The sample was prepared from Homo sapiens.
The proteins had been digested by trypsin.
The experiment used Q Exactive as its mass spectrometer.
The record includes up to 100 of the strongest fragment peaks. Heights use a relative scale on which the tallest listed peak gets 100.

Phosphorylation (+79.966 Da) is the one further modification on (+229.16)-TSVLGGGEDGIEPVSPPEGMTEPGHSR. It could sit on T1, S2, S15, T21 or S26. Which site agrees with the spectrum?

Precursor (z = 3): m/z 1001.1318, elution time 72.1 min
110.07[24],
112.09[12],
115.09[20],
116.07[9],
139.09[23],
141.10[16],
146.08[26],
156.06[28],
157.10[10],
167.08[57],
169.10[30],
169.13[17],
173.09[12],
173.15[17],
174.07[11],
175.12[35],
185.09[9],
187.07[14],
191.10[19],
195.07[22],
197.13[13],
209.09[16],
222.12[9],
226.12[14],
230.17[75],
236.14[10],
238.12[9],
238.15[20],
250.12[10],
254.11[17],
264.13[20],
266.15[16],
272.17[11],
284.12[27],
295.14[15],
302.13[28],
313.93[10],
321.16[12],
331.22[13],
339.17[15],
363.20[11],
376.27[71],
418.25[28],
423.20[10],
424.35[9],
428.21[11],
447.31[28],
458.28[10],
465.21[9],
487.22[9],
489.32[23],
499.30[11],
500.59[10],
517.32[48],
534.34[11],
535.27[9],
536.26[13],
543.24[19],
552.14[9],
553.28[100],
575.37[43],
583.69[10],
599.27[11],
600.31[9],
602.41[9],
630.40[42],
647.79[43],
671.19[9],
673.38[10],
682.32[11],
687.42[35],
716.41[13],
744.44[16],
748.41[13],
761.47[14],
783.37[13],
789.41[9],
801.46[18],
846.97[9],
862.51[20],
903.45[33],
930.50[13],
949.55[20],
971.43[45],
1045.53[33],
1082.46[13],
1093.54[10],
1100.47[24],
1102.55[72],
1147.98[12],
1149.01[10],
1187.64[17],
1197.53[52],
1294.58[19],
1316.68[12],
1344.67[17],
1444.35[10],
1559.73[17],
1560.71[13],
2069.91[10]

site: S15 | peptide: (+229.16)-TSVLGGGEDGIEPVS(+79.97)PPEGMTEPGHSR. A fit to y12++ at 647.79, y9+ at 971.43 and y11+ at 1197.53 is obtained with S15 and not with T21. Putting the modification on S15 matches y5+ at 553.28, y9+ at 971.43 and y11+ at 1197.53; putting it on S26 does not. Modification at S15 explains b3+ at 517.32, b4+ at 630.40 and b10+ at 1102.55; modification at S2 does not.

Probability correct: 99%
Fragment annotation: [(553.28, "y5+"), (230.17, "cleaved tag"), (1102.55, "b10+"), (1197.53, "y11+"), (517.32, "b3+"), (971.43, "y9+"), (647.79, "y12++"), (630.40, "b4+"), (175.12, "y1+"), (687.42, "b5+"), (1045.53, "b9+"), (418.25, "b2+"), (284.12, "int PEG"), (1100.47, "y10+"), (110.07, "H immonium"), (489.32, "a3+"), (1294.58, "y12+"), (191.10, "y3-H2O++"), (801.46, "b7+"), (1559.73, "y15-H3PO4+"), (1344.67, "b12+"), (169.13, "int PV-CO"), (744.44, "b6+"), (187.07, "int GE"), (783.37, "y7+"), (197.13, "int PV"), (930.50, "b8+"), (536.26, "y5-NH3+"), (1082.46, "y10-H2O+"), (331.22, "b1+"), (1316.68, "a12+"), (112.09, "R-NH3 immonium"), (499.30, "b3-H2O+"), (682.32, "y6+"), (599.27, "y11++"), (602.41, "a4+"), (535.27, "y5-H2O+")]